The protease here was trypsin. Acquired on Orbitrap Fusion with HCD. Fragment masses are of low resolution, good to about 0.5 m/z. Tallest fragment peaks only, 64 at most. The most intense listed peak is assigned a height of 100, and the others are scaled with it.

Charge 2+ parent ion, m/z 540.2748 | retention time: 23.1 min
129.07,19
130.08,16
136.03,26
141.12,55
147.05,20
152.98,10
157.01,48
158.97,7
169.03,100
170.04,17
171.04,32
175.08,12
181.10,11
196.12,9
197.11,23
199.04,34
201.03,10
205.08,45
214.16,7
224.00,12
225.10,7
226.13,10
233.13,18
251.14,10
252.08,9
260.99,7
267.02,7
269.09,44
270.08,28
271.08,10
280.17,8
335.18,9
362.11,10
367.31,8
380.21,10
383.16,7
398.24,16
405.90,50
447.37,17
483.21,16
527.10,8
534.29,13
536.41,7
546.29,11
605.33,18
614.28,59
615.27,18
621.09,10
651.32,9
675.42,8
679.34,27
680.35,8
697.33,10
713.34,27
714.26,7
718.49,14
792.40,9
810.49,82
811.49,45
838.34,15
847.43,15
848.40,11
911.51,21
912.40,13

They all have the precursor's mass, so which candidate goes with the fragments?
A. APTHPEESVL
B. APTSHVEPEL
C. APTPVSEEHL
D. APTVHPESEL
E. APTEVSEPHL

C, sequence APTPVSEEHL. b and y ions matched to peaks: 6 for A, 7 for B, 11 for C, 6 for D and 8 for E.

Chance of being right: 0.99
Marked peaks: 269.09 -> y2, 398.24 -> y3, 527.10 -> y4, 614.28 -> y5, 713.34 -> y6, 810.49 -> y7, 405.90 -> y7++, 911.51 -> y8, 169.03 -> b2, 367.31 -> b4, 251.14 -> y2-H2O, 380.21 -> y3-H2O, 792.40 -> y7-H2O, 141.12 -> a2, 615.27 -> y5 M+1, 714.26 -> y6 M+1, 811.49 -> y7 M+1, 912.40 -> y8 M+1